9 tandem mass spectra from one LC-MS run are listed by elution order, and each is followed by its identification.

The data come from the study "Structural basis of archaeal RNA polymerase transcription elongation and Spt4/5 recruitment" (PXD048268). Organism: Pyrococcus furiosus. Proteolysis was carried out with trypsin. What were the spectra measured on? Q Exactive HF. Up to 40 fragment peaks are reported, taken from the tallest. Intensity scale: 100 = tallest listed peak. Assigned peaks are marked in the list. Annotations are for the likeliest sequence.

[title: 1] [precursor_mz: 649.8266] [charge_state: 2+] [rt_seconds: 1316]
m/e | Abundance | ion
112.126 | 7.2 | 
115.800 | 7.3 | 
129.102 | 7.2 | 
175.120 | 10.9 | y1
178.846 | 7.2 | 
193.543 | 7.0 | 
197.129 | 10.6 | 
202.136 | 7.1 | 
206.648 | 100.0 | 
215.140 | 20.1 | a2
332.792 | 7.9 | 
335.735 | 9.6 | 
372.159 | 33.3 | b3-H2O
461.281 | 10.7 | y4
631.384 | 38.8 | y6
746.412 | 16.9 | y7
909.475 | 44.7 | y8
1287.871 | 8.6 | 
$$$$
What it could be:
#1 EIM[Oxidation]YDGITGKR, 99%

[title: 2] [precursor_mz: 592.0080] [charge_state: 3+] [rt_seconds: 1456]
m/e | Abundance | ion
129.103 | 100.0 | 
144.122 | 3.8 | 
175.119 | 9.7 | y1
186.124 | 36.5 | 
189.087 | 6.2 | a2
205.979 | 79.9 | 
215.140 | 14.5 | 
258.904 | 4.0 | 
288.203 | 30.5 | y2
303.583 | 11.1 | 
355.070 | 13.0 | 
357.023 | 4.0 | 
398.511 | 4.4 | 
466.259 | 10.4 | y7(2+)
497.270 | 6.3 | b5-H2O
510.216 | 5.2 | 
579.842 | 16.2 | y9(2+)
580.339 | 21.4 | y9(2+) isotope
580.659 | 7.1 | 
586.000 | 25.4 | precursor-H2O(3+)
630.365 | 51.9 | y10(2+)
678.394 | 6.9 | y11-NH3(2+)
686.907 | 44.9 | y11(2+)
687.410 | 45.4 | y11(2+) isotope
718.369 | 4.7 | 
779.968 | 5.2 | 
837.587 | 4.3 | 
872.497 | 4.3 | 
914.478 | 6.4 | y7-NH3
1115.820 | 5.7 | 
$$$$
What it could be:
#1 ESGKLTVKPNFRELR, 90%

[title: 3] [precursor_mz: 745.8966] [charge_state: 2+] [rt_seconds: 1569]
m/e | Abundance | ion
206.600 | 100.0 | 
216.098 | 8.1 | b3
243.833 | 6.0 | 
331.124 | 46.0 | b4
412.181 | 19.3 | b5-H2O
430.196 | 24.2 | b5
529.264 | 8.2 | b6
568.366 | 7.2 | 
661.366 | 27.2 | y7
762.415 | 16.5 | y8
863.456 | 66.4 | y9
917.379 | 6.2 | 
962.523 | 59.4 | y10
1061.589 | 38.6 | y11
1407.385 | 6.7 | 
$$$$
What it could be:
#1 SGADVVVTTGGTGITR, 90%

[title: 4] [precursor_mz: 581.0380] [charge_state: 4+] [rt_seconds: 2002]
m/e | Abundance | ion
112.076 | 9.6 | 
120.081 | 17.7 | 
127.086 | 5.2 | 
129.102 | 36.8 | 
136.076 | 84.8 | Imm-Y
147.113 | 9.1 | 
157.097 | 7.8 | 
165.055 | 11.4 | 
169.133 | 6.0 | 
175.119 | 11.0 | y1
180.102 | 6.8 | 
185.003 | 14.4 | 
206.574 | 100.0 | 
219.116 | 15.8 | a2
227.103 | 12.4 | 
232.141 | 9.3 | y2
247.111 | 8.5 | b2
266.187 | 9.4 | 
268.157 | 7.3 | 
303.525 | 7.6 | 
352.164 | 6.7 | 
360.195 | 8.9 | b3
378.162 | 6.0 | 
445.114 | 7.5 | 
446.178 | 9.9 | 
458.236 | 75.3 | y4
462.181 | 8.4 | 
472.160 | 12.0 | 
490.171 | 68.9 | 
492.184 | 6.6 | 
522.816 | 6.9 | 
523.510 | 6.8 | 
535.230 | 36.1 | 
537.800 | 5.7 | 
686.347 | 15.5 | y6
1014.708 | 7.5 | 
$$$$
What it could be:
#1 M[Oxidation]VLNGPDKYPGANYVIDPEGR, 90%

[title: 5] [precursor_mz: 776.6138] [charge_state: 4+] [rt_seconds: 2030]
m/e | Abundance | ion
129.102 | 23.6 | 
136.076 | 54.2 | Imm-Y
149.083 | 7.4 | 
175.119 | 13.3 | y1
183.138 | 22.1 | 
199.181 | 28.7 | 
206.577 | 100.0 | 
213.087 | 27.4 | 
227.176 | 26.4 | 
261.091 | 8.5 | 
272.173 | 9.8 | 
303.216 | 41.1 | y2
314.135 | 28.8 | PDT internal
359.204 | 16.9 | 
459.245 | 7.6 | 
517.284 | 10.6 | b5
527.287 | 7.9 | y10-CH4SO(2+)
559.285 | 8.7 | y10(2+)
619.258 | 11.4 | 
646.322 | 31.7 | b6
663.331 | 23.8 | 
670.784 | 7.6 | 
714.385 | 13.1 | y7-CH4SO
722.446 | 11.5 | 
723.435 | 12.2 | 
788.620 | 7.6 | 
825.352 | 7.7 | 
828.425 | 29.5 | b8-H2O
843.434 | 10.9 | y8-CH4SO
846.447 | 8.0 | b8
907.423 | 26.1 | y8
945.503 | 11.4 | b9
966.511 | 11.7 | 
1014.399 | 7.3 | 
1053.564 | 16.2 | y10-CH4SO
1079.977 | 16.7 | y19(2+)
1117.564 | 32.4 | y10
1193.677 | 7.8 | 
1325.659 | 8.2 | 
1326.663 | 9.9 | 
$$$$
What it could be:
#1 KMSAVEVTVPDTYDDDGYPIEGGVM[Oxidation]DKR, 90%

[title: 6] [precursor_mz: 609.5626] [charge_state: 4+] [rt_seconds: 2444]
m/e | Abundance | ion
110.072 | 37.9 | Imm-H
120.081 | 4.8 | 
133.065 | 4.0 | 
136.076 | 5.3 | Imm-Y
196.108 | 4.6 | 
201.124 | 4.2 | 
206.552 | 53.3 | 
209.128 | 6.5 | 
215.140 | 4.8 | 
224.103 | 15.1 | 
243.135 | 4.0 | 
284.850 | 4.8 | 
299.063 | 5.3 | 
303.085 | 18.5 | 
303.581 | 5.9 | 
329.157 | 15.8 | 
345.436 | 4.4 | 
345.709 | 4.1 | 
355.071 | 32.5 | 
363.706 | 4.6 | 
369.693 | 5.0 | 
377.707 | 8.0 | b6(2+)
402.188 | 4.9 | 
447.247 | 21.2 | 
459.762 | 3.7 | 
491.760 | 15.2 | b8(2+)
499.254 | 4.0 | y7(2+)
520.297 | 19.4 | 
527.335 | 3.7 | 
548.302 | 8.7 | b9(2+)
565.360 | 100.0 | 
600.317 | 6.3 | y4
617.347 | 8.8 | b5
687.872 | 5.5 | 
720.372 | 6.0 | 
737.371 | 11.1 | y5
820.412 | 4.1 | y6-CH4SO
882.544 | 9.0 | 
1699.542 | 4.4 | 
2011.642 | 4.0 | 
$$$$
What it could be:
#1 RM[Oxidation]LLSHVELIDDIM[Oxidation]HYRVY, 90%

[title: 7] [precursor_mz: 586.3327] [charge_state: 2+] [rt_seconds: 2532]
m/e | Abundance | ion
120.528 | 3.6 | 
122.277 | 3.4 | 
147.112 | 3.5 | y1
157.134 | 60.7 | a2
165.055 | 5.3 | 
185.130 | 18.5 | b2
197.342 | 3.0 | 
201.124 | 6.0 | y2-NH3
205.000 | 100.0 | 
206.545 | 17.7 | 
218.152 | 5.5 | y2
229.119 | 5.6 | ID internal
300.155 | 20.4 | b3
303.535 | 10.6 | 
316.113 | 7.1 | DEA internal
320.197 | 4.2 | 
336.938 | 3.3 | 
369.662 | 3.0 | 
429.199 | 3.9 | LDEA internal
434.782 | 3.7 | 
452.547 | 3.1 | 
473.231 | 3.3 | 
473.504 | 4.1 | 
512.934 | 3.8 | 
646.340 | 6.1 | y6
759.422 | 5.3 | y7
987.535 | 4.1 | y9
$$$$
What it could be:
#1 AIDLLDEALAK, 99%

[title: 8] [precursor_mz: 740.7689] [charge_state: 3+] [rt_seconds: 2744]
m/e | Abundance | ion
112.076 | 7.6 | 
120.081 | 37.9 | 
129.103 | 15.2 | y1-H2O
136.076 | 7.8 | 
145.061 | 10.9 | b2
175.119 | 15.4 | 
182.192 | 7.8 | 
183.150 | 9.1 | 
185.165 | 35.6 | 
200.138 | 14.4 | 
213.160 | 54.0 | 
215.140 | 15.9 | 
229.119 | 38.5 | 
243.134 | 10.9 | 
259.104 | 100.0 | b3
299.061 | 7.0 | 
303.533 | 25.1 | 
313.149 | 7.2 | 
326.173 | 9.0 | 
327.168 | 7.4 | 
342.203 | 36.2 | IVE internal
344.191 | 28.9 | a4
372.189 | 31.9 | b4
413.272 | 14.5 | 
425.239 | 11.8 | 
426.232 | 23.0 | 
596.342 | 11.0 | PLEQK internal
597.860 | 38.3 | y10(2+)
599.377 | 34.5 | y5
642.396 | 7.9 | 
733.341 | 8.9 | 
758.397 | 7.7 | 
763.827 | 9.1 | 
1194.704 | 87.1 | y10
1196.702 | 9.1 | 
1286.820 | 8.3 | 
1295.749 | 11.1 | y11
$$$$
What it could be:
#1 SGNIVIVELTPLEQKPELLK, 90%

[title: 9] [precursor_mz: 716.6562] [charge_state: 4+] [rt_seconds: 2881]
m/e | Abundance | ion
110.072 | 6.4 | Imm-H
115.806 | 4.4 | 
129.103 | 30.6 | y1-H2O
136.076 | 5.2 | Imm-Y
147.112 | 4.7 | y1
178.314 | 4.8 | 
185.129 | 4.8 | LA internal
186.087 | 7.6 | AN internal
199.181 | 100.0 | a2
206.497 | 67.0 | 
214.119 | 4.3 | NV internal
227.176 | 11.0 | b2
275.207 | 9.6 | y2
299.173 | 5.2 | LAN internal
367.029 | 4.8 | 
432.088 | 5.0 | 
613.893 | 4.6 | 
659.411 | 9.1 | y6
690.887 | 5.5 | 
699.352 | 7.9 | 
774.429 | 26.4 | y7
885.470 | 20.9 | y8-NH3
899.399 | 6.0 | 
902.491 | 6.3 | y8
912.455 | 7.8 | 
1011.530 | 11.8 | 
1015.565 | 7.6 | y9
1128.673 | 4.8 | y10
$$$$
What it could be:
#1 LIGYDIHLNVVLANAELLQDGEVVKK, 90%